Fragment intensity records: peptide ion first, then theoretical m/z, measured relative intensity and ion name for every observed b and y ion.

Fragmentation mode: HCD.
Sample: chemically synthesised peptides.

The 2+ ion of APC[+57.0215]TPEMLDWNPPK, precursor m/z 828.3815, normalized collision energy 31
147.113 <4%> (y1); 169.097 <17%> (b2); 244.166 <16%> (y2); 329.128 <31%> (b3); 341.218 <97%> (y3)
430.175 <29%> (b4); 455.261 <12%> (y4); 613.797 <15%> (y10++); 641.341 <16%> (y5); 656.271 <4%> (b6)
664.321 <7%> (y11++); 756.367 <11%> (y6); 787.311 <2%> (b7); 792.863 <22%> (y13++); 900.395 <4%> (b8)
1000.492 <11%> (y8); 1015.422 <10%> (b9); 1129.535 <6%> (y9); 1226.587 <100%> (y10); 1315.545 <8%> (b11)
1327.635 <18%> (y11); 1487.666 <11%> (y12)

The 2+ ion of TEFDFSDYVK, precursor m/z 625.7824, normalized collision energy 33
147.113 <14%> (y1); 231.098 <100%> (b2); 246.181 <12%> (y2); 378.166 <5%> (b3); 409.245 <20%> (y3)
437.203 <2%> (y7++); 493.193 <3%> (b4); 510.737 <1%> (y8++); 524.271 <12%> (y4); 611.304 <29%> (y5)
640.261 <1%> (b5); 727.293 <6%> (b6); 758.372 <45%> (y6); 873.399 <48%> (y7); 1020.467 <92%> (y8)
1149.510 <5%> (y9)

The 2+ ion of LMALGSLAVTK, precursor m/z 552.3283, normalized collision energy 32
147.113 <6%> (y1); 245.132 <64%> (b2); 248.160 <14%> (y2); 316.169 <41%> (b3); 347.229 <12%> (y3)
394.747 <1%> (y8++); 418.266 <13%> (y4); 429.253 <3%> (b4); 531.350 <5%> (y5); 618.382 <11%> (y6)
675.404 <74%> (y7); 788.488 <40%> (y8); 859.525 <100%> (y9); 990.565 <16%> (y10)

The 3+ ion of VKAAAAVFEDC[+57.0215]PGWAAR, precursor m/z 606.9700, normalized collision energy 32
175.119 <8%> (y1); 228.171 <3%> (b2); 246.156 <4%> (y2); 317.193 <15%> (y3); 329.177 <28%> (y6++)
409.192 <6%> (y7++); 441.282 <3%> (b5); 444.253 <2%> (b9++); 501.766 <2%> (b10++); 503.272 <12%> (y4)
512.319 <16%> (b6); 560.294 <28%> (y5); 611.388 <29%> (b7); 657.347 <100%> (y6); 758.456 <10%> (b8)
817.377 <17%> (y7); 887.499 <4%> (b9); 932.404 <19%> (y8); 1002.525 <10%> (b10); 1061.447 <8%> (y9)
1162.556 <3%> (b11); 1208.515 <2%> (y10)

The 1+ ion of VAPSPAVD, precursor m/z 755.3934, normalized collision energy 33
171.113 <6%> (b2); 233.113 <18%> (y2); 268.166 <46%> (b3); 304.150 <5%> (y3); 355.198 <8%> (b4)
401.203 <100%> (y4); 452.250 <24%> (b5); 488.235 <8%> (y5); 523.287 <7%> (b6); 585.288 <33%> (y6)
622.356 <5%> (b7); 656.325 <6%> (y7)

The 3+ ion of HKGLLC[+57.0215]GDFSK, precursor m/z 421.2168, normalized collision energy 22
147.113 <16%> (y1); 234.145 <8%> (y2); 275.179 <46%> (b5++); 355.194 <36%> (b6++); 357.150 <35%> (y6++)
381.213 <30%> (y3); 413.692 <10%> (y7++); 436.267 <20%> (b4); 441.219 <38%> (b8++); 496.240 <11%> (y4)
514.753 <9%> (b9++); 549.351 <19%> (b5); 553.262 <97%> (y5); 558.269 <28%> (b10++); 562.792 <9%> (y10++)
713.292 <100%> (y6); 826.376 <3%> (y7); 881.430 <2%> (b8)

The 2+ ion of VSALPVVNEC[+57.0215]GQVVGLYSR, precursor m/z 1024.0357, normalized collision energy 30
175.119 <6%> (y1); 187.108 <5%> (b2); 258.145 <45%> (b3); 262.151 <16%> (y2); 371.229 <24%> (b4)
425.214 <31%> (y3); 468.282 <11%> (b5); 538.298 <6%> (y4); 567.350 <16%> (b6); 595.320 <55%> (y5)
666.419 <4%> (b7); 694.388 <31%> (y6); 740.864 <2%> (y13++); 793.457 <19%> (y7); 838.925 <90%> (y15++)
895.467 <12%> (y16++); 921.515 <6%> (y8); 978.537 <19%> (y9); 1138.567 <43%> (y10); 1254.615 <2%> (b12)
1267.610 <29%> (y11); 1353.683 <2%> (b13); 1381.653 <80%> (y12); 1452.752 <2%> (b14); 1480.721 <46%> (y13)
1579.790 <9%> (y14); 1676.842 <100%> (y15)

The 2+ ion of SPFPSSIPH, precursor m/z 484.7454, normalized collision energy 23
156.077 <10%> (y1); 185.092 <26%> (b2); 253.130 <29%> (y2); 319.169 <17%> (y6++); 332.160 <42%> (b3)
392.703 <63%> (y7++); 429.213 <3%> (b4); 441.229 <15%> (y8++); 453.246 <2%> (y4); 540.278 <10%> (y5)
637.330 <100%> (y6); 716.361 <5%> (b7); 784.399 <24%> (y7); 813.414 <3%> (b8)

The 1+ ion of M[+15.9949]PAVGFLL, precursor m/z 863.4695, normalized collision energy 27
245.095 <62%> (b2); 245.186 <8%> (y2); 316.133 <56%> (b3); 392.254 <3%> (y3); 415.201 <100%> (b4)
449.276 <2%> (y4); 472.222 <30%> (b5); 548.344 <19%> (y5); 619.291 <63%> (b6); 619.381 <4%> (y6)
716.434 <14%> (y7); 732.375 <56%> (b7)